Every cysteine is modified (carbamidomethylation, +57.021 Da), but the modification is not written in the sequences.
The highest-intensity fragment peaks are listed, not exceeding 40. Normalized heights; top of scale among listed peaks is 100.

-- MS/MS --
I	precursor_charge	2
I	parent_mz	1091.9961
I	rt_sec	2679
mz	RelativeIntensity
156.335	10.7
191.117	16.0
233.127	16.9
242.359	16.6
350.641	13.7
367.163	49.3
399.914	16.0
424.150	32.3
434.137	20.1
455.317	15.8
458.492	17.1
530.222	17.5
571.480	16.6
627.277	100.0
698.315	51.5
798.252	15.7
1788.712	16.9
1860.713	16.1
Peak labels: -
Call: no confident match

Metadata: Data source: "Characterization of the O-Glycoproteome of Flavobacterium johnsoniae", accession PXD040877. The sample under study is from Flavobacterium johnsoniae UW101. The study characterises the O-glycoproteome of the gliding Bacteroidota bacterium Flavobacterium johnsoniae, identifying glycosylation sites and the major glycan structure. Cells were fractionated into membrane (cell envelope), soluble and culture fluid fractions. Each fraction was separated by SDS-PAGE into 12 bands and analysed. The sample: strain: UW101; material: soluble fraction; extract: SDS-PAGE gel bands, trypsin digest. Enzyme: trypsin. The experiment used Orbitrap Fusion Lumos as its mass spectrometer.